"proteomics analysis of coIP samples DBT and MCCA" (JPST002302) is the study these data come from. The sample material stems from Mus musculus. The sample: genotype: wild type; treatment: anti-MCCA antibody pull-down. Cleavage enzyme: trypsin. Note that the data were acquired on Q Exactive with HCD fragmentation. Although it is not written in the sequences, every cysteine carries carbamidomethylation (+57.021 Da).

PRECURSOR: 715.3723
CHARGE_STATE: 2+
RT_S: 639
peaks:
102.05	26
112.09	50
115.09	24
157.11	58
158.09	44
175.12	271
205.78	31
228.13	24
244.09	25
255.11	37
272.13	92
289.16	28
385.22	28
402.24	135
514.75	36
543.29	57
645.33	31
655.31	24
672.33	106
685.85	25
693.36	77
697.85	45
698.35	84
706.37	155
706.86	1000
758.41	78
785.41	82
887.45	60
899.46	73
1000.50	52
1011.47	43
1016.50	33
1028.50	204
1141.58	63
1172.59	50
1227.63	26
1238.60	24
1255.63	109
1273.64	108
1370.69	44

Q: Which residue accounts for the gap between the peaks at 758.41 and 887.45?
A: The gap comes to 129.04. The residue that fits is glutamate (E), residue mass 129.04.

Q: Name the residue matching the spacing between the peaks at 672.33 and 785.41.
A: They sit 113.08 apart, and that matches leucine or isoleucine (L/I) (residue mass 113.08).

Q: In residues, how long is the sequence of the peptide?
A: It contains 11 residues.

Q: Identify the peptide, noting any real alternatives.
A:
- RTREEINELNR - 0.90

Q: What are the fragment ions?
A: 175.12 [y1] | 289.16 [y2] | 402.24 [y3] | 645.33 [y5] | 758.41 [y6] | 887.45 [y7] | 1016.50 [y8] | 1172.59 [y9] | 1273.64 [y10] | 543.29 [b4] | 672.33 [b5] | 785.41 [b6] | 899.46 [b7] | 1028.50 [b8] | 514.75 [b8 2+] | 1141.58 [b9] | 1255.63 [b10] | 157.11 [y1-H2O] | 158.09 [y1-NH3] | 272.13 [y2-NH3] | 385.22 [y3-NH3] | 655.31 [b5-NH3] | 1011.47 [b8-NH3] | 1238.60 [b10-NH3] | 1000.50 [a8] | 1227.63 [a10] | 706.37 [prec-H2O 2+] | 706.86 [prec-NH3 2+] | 228.13 [internal IN] | 244.09 [internal NE] | 102.05 [imm(E)] | 112.09 [imm(R-NH3)]

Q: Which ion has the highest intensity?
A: m/z: 706.86 | Ion: prec-NH3 2+ | Description: the whole peptide after loss of ammonia

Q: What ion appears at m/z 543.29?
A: m/z 543.29 is identified as b4, representing the first 4 residues (RTRE), charge 1+.

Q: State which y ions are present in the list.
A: y1, y2, y3, y5, y6, y7, y8, y9 and y10.

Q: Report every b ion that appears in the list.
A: b4, b5, b6, b7, b8, b9 and b10.